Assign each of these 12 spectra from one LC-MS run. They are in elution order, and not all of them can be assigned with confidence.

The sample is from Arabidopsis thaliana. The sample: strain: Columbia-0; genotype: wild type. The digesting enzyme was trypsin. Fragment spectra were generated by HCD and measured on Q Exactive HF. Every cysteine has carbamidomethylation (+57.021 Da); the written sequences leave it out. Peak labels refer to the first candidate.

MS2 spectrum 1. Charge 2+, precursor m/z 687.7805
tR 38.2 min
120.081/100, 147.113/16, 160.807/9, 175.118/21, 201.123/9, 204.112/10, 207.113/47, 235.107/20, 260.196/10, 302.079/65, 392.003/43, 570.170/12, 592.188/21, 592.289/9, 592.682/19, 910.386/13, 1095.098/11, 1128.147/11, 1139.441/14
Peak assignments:
mz,ion
147.113,y1
260.196,y2
910.386,y8
1139.441,y11
235.107,b2
207.113,a2
120.081,imm F
Peptide: FSGGDSDAM[+15.9949]DDLK via the M+1 peak (prob. 85%)
Modifications: oxidation on M9 | Bond coverage: 4 of 12 | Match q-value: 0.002 | Observed mass: 1373.546 Da (M+1 peak)

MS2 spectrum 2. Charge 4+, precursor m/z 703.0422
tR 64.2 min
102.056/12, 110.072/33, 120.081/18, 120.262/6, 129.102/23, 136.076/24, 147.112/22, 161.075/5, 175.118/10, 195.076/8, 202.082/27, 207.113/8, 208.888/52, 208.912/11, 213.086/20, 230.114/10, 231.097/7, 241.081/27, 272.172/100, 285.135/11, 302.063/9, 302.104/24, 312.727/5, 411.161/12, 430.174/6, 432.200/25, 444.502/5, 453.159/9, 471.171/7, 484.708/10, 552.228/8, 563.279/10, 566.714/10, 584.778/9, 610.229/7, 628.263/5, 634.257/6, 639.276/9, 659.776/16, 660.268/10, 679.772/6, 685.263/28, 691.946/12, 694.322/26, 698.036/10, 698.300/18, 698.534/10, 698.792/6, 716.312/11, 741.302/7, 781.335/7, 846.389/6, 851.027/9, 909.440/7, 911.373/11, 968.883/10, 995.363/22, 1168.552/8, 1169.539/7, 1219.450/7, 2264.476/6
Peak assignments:
mz,ion
175.118,y1
272.172,y2
432.200,y3
634.257,y5
995.363,y8
566.714,y9^2
1219.450,y10
610.229,y10^2
659.776,y11^2
716.312,y12^2
911.373,y15^2
968.883,y16^2
691.946,y17^3
241.081,b2-17
471.171,b4-17
484.708,b8-18^2
679.772,b11-18^2
230.114,a2
698.036,precursor-18^4
202.082,int(NS)
213.086,int(ET-18)
231.097,int(ET)
285.135,int(FH)
102.056,imm E
110.072,imm H
120.081,imm F
Peptide: QEETVFHDTCELVSHSCNSDCPR via the M+2 peak (prob. 95%)
Modifications: only the fixed ones | Bond coverage: 12 of 22 | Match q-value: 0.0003 | Observed mass: 2808.140 Da (M+2 peak)

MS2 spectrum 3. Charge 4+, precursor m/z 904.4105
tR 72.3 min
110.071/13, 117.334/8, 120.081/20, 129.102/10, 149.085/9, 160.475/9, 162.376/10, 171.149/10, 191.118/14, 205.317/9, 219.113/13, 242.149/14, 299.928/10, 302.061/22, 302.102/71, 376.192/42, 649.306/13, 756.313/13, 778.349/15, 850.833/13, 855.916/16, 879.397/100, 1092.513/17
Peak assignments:
mz,ion
376.192,y4
649.306,y6
778.349,y7
879.397,y8
1092.513,y10
219.113,b2
191.118,a2
110.071,imm H
120.081,imm F
Peptide: AFFDVHEQEGSHPGGIHLEM[+15.9949]TGQNVTECIGGSR via the M+2 peak (prob. 45%)
Observed mass: 3613.613 Da (M+2 peak)

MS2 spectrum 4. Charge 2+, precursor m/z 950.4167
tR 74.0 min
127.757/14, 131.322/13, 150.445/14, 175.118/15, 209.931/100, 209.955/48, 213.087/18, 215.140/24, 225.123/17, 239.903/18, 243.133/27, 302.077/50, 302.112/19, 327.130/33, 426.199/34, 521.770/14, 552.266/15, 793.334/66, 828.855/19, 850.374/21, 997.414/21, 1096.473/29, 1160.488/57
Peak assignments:
mz,ion
175.118,y1
850.374,y7
997.414,y8
1160.488,y9
793.334,y13^2
828.855,y14^2
243.133,b2
1096.473,y9-64
225.123,b2-18
215.140,a2
327.130,int(PDN)
426.199,int(PDNV)
Peptide: EIAPDNVYM[+15.9949]TAQEMDR via the M+1 peak (prob. 90%)
Modifications: oxidation on M9 | Bond coverage: 6 of 15 | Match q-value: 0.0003 | Observed mass: 1898.819 Da (M+1 peak)

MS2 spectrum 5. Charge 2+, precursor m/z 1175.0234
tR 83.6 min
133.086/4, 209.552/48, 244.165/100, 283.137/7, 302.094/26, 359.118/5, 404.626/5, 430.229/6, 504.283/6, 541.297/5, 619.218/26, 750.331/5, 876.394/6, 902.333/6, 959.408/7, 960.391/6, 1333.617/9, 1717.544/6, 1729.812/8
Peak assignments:
mz,ion
244.165,y2
430.229,y4
1333.617,y14
619.218,b5
Peptide: WGMEDPGQLMTGEGNASGVADPK via the M+2 peak (prob. 55%)
Observed mass: 2348.032 Da (M+2 peak)

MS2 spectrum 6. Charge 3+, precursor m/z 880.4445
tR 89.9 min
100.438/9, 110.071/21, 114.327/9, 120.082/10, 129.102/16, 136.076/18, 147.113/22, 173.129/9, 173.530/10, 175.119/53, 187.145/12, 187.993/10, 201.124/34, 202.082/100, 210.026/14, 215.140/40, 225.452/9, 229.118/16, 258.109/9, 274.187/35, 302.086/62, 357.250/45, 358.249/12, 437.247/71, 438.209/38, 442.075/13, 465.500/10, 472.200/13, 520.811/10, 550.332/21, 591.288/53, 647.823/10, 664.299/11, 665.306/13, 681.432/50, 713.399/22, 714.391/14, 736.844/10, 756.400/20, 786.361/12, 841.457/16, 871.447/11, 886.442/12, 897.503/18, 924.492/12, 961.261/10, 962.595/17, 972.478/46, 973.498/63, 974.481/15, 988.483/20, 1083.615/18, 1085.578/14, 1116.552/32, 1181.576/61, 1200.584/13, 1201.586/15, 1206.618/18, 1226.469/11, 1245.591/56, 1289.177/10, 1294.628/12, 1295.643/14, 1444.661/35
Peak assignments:
mz,ion
175.119,y1
274.187,y2
437.247,y3
550.332,y4
713.399,y5
841.457,y6
988.483,y7
1116.552,y8
1245.591,y9
201.124,b2
1181.576,b11
591.288,b11^2
1294.628,b12
647.823,b12^2
924.492,y7-64
886.442,b9-17
173.129,a2
136.076,imm Y
1295.643,b12 iso1
Peptide: LSGDKLTSTYDLVEQM[+15.9949]QYLYVR via the M+1 peak (prob. 99%)
Modifications: oxidation on M16 | Bond coverage: 12 of 21 | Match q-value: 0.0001 | Observed mass: 2638.312 Da (M+1 peak)

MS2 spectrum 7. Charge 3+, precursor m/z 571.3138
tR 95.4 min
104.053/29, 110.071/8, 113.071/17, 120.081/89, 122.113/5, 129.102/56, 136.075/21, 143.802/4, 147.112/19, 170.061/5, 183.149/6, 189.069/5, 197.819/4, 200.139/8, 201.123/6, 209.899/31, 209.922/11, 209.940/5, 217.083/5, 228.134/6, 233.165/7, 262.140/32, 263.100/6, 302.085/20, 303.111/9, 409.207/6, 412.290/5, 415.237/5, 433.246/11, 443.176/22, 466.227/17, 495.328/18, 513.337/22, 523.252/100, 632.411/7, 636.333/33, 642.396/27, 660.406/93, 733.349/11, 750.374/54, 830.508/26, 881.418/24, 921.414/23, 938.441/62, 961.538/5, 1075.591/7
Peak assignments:
mz,ion
147.112,y1
262.140,y2
409.207,y3
466.227,y4
523.252,y5
636.333,y6
750.374,y7
881.418,y8
938.441,y9
412.290,b4
513.337,b5
660.406,b6
830.508,b8
961.538,b9
1075.591,b10
129.102,y1-18
733.349,y7-17
921.414,y9-17
495.328,b5-18
642.396,b6-18
632.411,a6
189.069,int(GM)
200.139,int(NL-28)
228.134,int(NL)
263.100,int(FD)
303.111,int(GMN)
433.246,int(LATF)
104.053,imm M
120.081,imm F
Peptide: KVLATFIGMNLGGFDK via the M+1 peak (prob. 99%)
Modifications: none | Bond coverage: 12 of 15 | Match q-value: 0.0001 | Observed mass: 1710.920 Da (M+1 peak)

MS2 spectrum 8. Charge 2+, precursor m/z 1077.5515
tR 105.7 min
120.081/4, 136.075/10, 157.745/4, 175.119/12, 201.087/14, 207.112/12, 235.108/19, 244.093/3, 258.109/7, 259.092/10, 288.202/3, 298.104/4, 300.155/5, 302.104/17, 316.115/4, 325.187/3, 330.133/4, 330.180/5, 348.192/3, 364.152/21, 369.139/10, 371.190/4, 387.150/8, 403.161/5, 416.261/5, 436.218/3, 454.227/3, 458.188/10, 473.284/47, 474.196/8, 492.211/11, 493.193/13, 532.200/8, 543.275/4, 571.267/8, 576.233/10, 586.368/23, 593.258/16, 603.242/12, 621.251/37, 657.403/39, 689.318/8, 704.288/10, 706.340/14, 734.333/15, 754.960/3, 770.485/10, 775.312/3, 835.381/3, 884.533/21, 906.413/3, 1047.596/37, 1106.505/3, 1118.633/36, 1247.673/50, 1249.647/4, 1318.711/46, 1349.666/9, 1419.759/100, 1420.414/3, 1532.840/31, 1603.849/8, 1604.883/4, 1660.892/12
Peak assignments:
mz,ion
175.119,y1
288.202,y2
416.261,y3
473.284,y4
586.368,y5
657.403,y6
770.485,y7
884.533,y8
1047.596,y9
1118.633,y10
1247.673,y11
1318.711,y12
1419.759,y13
1532.840,y14
1660.892,y16
235.108,b2
364.152,b3
493.193,b4
621.251,b6
734.333,b7
835.381,b8
906.413,b9
1106.505,b11
532.200,b5-18
603.242,b6-18
207.112,a2
593.258,a6
706.340,a7
201.087,int(AE)
258.109,int(EGA)
259.092,int(EE)
298.104,int(EEG-18)
316.115,int(EEG)
371.190,int(EGAI)
387.150,int(AEEG)
136.075,imm Y
Peptide: YAEEGAITAEAYNIALGQLR via the M+1 peak (prob. 99%)
Modifications: none | Bond coverage: 17 of 19 | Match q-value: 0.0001 | Observed mass: 2153.088 Da (M+1 peak)

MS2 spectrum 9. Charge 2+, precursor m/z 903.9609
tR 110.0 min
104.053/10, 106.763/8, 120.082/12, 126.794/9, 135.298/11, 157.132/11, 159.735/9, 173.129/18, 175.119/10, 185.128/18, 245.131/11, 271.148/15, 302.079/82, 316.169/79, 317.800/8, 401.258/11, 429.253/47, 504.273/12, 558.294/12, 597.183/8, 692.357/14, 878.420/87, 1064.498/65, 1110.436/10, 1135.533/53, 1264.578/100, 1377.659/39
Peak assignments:
mz,ion
175.119,y1
504.273,y4
692.357,y6
878.420,y8
1064.498,y9
1135.533,y10
1264.578,y11
1377.659,y12
185.128,b2
316.169,b3
429.253,b4
157.132,a2
401.258,a4
245.131,int(LM)
104.053,imm M
Peptide: ALMLIEAWGESTSELR via the M+1 peak (prob. 99%)
Modifications: none | Bond coverage: 10 of 15 | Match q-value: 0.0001 | Observed mass: 1805.907 Da (M+1 peak)

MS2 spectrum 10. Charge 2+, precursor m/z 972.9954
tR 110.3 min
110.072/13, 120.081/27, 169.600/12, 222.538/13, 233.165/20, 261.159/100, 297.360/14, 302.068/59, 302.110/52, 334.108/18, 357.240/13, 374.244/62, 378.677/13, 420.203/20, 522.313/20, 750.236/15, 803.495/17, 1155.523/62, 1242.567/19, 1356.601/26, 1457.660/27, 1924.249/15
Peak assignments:
mz,ion
420.203,y4
1155.523,y10
1242.567,y11
1356.601,y12
1457.660,y13
261.159,b2
374.244,b3
233.165,a2
120.081,imm F
Peptide: LFLLTNSPYNFVDGGMR via the M+1 peak (prob. 90%)
Modifications: none | Bond coverage: 7 of 16 | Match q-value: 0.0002 | Observed mass: 1943.976 Da (M+1 peak)

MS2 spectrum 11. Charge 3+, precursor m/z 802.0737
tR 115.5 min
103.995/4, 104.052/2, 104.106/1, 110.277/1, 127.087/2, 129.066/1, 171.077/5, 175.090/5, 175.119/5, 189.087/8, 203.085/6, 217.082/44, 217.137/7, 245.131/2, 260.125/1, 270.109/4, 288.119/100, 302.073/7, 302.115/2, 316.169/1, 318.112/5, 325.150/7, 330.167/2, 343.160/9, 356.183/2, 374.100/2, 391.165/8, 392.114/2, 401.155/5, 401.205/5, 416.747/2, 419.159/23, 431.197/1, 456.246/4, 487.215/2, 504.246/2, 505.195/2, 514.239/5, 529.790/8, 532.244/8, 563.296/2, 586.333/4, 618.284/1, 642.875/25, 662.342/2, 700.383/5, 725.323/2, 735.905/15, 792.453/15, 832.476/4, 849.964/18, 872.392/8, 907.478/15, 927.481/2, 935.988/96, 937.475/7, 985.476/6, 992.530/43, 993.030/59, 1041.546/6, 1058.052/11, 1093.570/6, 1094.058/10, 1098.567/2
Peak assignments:
mz,ion
175.119,y1
563.296,y4
832.476,y6
416.747,y6^2
529.790,y8^2
586.333,y9^2
642.875,y10^2
700.383,y11^2
735.905,y12^2
792.453,y13^2
849.964,y14^2
907.478,y15^2
935.988,y16^2
992.530,y17^2
1058.052,y18^2
1093.570,y19^2
217.082,b2
288.119,b3
419.159,b4
532.244,b5
1041.546,y8-17
927.481,y16-17^2
270.109,b3-18
514.239,b5-18
189.087,a2
260.125,a3
391.165,a4
504.246,a5
175.090,int(AM-28)
203.085,int(AM)
217.137,int(ML-28)
245.131,int(ML)
316.169,int(AML)
318.112,int(DAM)
431.197,int(DAML)
104.052,imm M
993.030,y17^2 iso1
Peptide: TDAMLGDDIADLLPELRPYQR via the M+2 peak (prob. 99%)
Modifications: none | Bond coverage: 15 of 20 | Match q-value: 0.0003 | Observed mass: 2403.199 Da (M+2 peak)

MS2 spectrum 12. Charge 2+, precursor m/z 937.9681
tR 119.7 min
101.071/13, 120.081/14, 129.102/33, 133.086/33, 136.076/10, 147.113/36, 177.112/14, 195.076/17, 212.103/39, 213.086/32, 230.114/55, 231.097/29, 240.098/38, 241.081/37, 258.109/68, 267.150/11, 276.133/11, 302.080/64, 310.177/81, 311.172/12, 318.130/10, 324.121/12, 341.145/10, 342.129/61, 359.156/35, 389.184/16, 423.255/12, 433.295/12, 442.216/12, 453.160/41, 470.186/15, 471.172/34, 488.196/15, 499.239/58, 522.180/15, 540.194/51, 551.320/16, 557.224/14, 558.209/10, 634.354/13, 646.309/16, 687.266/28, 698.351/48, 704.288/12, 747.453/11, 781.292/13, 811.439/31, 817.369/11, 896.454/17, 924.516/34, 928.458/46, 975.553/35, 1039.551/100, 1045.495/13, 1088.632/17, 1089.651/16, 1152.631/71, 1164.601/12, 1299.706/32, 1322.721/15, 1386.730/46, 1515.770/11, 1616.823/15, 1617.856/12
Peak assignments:
mz,ion
147.113,y1
310.177,y2
423.255,y3
551.320,y4
698.351,y5
811.439,y6
924.516,y7
1039.551,y8
1152.631,y9
1299.706,y10
1386.730,y11
1515.770,y12
1616.823,y13
258.109,b2
359.156,b3
488.196,b4
129.102,y1-18
634.354,y5-64
975.553,y8-64
1088.632,y9-64
240.098,b2-18
241.081,b2-17
341.145,b3-18
342.129,b3-17
470.186,b4-18
471.172,b4-17
557.224,b5-18
558.209,b5-17
704.288,b6-18
817.369,b7-18
1045.495,b9-18
101.071,a1
230.114,a2
928.458,precursor-18^2
213.086,int(ET-18)
231.097,int(ET)
318.130,int(TES)
389.184,int(LM[+15.9949]Q)
120.081,imm F
136.076,imm Y
Peptide: QETESFIDLLM[+15.9949]QIYK via the M+1 peak (prob. 99%)
Modifications: oxidation on M11 | Bond coverage: 13 of 14 | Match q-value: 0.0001 | Observed mass: 1873.922 Da (M+1 peak)